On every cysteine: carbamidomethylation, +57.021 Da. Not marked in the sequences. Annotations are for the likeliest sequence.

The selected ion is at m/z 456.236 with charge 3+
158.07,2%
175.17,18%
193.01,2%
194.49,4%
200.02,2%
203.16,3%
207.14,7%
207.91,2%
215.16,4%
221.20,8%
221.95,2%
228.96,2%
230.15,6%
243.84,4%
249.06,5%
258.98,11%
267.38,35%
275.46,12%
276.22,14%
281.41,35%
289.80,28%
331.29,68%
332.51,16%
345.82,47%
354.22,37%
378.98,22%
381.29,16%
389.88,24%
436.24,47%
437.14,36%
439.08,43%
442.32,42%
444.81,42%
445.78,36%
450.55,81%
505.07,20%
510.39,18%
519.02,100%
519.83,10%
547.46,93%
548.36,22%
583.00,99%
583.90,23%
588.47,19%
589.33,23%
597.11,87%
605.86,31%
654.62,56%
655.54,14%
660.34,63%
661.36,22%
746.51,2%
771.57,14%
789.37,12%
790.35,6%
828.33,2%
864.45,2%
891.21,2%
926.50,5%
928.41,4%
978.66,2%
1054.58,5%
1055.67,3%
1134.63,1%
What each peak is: 158.07 is y1-NH3, 175.17 is y1, 221.20 is b3^2, 289.80 is b4^2, 331.29 is y3, 354.22 is b5^2, 389.88 is b6^2, 450.55 is precursor-H2O^3, 519.02 is b8^2, 547.46 is b9^2, 589.33 is y5, 597.11 is b10^2, 605.86 is y10^2, 660.34 is y6, 661.36 is y6 iso1, 789.37 is y7, 790.35 is y7 iso1, 926.50 is y8, 1054.58 is y9, 1055.67 is y9 iso1
Hits: {"RRQHEAEEGVR": 0.99}
Modified residues: none | Chemical formula: C54H91N23O19 | Monoisotopic mass: 1365.6862 Da | Cleavages seen: 9 of 10 | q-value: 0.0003 | Neutral mass: 1365.686 Da | Order not shown by the fragments: none

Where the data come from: Species: Homo sapiens. Sample details: strain: MCF-7; material: cells; extract: immunoprecipitate, in-gel trypsin digest. Peptides were produced with trypsin as the protease. Expect fragment mass errors of up to 0.5 m/z.